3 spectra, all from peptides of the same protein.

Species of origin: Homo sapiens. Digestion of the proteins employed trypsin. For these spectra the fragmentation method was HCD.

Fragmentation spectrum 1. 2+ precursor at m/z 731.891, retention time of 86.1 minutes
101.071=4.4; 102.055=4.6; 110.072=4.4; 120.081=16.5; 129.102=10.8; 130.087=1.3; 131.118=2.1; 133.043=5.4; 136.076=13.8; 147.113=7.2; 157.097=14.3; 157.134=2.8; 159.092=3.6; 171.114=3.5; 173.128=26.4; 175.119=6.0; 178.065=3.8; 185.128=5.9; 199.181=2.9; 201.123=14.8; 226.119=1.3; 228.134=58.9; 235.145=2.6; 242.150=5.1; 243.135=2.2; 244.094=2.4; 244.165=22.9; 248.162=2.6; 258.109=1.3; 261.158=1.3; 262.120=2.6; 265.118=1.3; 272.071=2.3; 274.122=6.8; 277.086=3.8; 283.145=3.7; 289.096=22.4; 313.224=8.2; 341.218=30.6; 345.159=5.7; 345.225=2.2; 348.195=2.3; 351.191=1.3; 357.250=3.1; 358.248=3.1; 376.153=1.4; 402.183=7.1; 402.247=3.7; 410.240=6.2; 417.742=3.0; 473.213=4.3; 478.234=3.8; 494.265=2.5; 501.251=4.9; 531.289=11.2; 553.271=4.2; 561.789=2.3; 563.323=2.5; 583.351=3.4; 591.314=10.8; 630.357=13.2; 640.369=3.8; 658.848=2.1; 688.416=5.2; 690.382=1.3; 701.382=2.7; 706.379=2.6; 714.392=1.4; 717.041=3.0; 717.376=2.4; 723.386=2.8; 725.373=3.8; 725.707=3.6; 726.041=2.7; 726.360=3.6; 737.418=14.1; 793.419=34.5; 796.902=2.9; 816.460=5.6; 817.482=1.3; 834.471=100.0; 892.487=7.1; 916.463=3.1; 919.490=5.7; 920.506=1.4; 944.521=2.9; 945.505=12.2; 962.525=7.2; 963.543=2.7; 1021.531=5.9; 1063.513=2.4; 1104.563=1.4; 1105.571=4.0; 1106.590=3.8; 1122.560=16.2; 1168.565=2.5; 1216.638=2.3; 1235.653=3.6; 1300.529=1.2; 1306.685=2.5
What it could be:
- [+43.0058]-LALC[+57.0215]QPPGPELPK	99%
Fragment assignments:
m/z 101.07: immonium Q
m/z 102.06: immonium E
m/z 129.10: a1
m/z 130.09: y1-NH3
m/z 133.04: immonium C(cam)
m/z 147.11: y1
m/z 157.10: b1
m/z 157.13: int. AL-CO
m/z 185.13: int. AL
m/z 226.12: int. QP
m/z 228.13: b2
m/z 243.14: int. EL
m/z 244.17: y2
m/z 274.12: int. LC[+57.0215]
m/z 289.10: int. C[+57.0215]Q
m/z 313.22: a3
m/z 341.22: b3
m/z 345.16: int. ALC[+57.0215]
m/z 357.25: y3
m/z 402.18: int. LC[+57.0215]Q
m/z 417.74: y8^2
m/z 501.25: b4
m/z 553.27: y10-NH3^2
m/z 561.79: y10^2
m/z 583.35: y5
m/z 591.31: int. PPGPEL
m/z 640.37: y6
m/z 723.39: precursor-NH3^2
m/z 726.36: b6
m/z 737.42: y7
m/z 816.46: y8-H2O
m/z 834.47: y8
m/z 944.52: y9-H2O
m/z 945.51: y9-NH3
m/z 962.53: y9
m/z 1104.56: y10-H2O
m/z 1122.56: y10
m/z 1235.65: y11
m/z 1306.69: y12

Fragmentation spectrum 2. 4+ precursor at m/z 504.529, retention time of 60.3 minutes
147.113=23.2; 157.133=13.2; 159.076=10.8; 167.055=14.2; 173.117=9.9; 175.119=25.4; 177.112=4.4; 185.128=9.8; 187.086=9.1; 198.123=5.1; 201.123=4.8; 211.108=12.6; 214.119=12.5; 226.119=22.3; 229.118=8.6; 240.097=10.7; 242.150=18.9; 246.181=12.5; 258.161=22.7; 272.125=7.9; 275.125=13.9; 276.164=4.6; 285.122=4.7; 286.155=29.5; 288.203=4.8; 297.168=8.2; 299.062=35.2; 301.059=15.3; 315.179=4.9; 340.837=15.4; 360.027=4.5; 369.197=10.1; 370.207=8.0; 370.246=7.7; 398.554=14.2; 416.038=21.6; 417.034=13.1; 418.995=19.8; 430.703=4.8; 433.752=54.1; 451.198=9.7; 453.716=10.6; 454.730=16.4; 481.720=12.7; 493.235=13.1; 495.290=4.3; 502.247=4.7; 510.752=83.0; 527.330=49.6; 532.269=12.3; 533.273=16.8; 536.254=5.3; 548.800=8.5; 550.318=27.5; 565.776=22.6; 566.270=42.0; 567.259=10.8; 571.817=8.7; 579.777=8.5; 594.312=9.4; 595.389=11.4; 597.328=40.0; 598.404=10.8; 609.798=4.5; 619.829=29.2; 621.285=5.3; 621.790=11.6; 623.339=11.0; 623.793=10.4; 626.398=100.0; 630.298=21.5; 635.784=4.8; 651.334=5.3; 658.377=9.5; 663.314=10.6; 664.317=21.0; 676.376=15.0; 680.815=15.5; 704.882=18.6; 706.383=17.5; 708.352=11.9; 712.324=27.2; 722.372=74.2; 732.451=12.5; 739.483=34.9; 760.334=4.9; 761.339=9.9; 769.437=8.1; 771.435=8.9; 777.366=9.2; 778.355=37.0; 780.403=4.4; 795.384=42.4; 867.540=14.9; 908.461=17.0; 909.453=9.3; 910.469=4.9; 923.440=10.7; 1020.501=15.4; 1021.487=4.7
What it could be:
- [+43.0058]-RITLVLQQPQSGGPQGHR	99%
Fragment assignments:
m/z 175.12: y1
m/z 340.84: y10^3
m/z 369.20: y3
m/z 370.21: int. LQQ
m/z 370.25: b6^2
m/z 453.72: y9-NH3^2
m/z 510.75: y10^2
m/z 527.33: b4
m/z 565.78: y11-H2O^2
m/z 566.27: y11-NH3^2
m/z 594.31: y5
m/z 598.40: a5
m/z 626.40: b5
m/z 630.30: y12-NH3^2
m/z 651.33: y6
m/z 708.35: y7
m/z 739.48: b6
m/z 777.37: y8-H2O
m/z 778.36: y8-NH3
m/z 795.38: y8
m/z 867.54: b7
m/z 923.44: y9
m/z 1020.50: y10

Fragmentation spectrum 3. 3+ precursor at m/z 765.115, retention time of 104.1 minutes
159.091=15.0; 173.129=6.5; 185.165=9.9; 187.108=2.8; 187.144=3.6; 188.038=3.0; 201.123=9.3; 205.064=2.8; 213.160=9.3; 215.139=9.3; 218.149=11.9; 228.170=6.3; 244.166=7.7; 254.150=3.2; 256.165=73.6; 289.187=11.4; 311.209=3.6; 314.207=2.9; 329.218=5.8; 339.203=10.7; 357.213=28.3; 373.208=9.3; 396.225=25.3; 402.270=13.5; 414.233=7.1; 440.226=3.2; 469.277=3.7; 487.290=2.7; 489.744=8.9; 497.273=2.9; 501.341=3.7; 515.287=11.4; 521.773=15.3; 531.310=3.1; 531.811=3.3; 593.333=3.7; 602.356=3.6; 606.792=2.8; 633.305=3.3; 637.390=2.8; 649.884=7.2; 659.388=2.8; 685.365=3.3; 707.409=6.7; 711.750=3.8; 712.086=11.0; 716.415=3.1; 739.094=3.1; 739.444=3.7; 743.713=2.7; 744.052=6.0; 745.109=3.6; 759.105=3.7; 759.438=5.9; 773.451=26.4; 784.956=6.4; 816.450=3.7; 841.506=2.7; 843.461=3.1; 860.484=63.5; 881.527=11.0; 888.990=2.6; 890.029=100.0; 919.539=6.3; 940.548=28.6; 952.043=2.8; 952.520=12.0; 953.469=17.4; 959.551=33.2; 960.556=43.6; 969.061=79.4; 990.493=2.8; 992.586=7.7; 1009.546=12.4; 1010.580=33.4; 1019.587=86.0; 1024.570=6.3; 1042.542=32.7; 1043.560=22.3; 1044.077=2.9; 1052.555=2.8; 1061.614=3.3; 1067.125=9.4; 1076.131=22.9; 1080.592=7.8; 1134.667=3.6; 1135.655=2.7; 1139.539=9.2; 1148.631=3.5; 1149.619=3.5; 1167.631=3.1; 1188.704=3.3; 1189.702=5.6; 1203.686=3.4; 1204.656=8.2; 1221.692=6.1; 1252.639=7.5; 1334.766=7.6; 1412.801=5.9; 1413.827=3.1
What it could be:
- [+43.0058]-VLTGTPLRPGVSIVSGNTVLAAK	99%
Fragment assignments:
m/z 185.17: int. IV-CO
m/z 187.11: int. VS
m/z 187.14: int. LT-CO
m/z 201.12: y2-NH3
m/z 213.16: int. IV
m/z 215.14: int. LT
m/z 218.15: y2
m/z 228.17: a2
m/z 254.15: int. PGV
m/z 256.17: b2
m/z 289.19: y3
m/z 314.21: int. TVL
m/z 329.22: a3
m/z 339.20: b3-H2O
m/z 357.21: b3
m/z 373.21: int. LTGT
m/z 396.23: b4-H2O
m/z 402.27: y4
m/z 414.23: b4
m/z 487.29: a5
m/z 497.27: b5-H2O
m/z 501.34: y5
m/z 515.29: b5
m/z 659.39: b13-NH3^2
m/z 707.41: b7-H2O
m/z 759.11: precursor-H2O^3
m/z 759.44: precursor-NH3^3
m/z 773.45: y8
m/z 784.96: y16^2
m/z 841.51: y17^2
m/z 843.46: y9-NH3
m/z 860.48: y9
m/z 881.53: b8
m/z 890.03: y18^2
m/z 940.55: y19^2
m/z 959.55: y10
m/z 960.56: b9-H2O
m/z 969.06: y20^2
m/z 1010.58: y21-H2O^2
m/z 1019.59: y21^2
m/z 1067.13: y22-H2O^2
m/z 1076.13: y22^2
m/z 1134.67: b11
m/z 1203.69: b12-H2O
m/z 1204.66: b12-NH3
m/z 1221.69: b12
m/z 1334.77: b13
m/z 1412.80: y15

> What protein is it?
Chromodomain-helicase-DNA-binding protein 8 (CHD8, Q9HCK8).